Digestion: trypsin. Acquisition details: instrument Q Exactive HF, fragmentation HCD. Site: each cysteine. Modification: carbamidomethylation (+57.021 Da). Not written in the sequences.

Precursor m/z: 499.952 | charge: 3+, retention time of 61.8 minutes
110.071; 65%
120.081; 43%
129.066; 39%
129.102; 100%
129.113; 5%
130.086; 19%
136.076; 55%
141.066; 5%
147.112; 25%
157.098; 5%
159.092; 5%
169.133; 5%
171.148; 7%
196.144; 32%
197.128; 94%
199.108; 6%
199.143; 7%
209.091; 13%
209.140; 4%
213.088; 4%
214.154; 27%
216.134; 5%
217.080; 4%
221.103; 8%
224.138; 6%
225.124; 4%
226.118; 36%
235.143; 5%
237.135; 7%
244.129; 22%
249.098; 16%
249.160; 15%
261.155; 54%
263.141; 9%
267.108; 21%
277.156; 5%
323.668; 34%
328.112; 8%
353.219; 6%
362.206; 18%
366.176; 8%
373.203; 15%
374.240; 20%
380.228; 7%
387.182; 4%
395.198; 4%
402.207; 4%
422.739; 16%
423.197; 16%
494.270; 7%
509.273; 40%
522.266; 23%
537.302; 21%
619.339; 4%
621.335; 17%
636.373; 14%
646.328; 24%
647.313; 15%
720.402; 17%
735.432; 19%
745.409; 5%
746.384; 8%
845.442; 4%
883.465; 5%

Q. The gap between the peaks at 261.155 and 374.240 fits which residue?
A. Gap: 113.085 | Match: leucine or isoleucine (L/I) | Residue mass: 113.084

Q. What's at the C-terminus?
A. K = lysine.

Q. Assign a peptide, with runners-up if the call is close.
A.
  QIGVEHVVVYINK: 0.99

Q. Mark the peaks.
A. {"110.07": "Imm-H", "129.10": "y1-18", "130.09": "y1-17", "136.08": "Imm-Y", "147.11": "y1", "157.10": "internal GV", "171.15": "internal VV-28", "199.14": "internal VV", "209.14": "internal HV-28", "214.15": "a2", "224.14": "b2-18", "225.12": "b2-17", "237.14": "internal HV", "244.13": "y2-17", "249.10": "internal EH-18", "249.16": "internal YI-28", "261.16": "y2", "267.11": "internal EH", "277.16": "internal YI", "323.67": "b6-18^2", "362.21": "internal VVY", "366.18": "internal VEH", "373.20": "b7-18^2", "374.24": "y3", "380.23": "b4-18", "422.74": "b8-18^2", "423.20": "internal GVEH", "494.27": "prec-17^3", "509.27": "b5-18", "537.30": "y4", "619.34": "b11^2", "636.37": "y5", "646.33": "b6-18", "647.31": "b6-17", "735.43": "y6", "745.41": "b7-18", "746.38": "b7-17", "845.44": "b8-17"}

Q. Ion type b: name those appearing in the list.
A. b11.

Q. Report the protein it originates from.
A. Elongation factor Tu (TUFM, A0ABI7Z494), residues 441 to 453.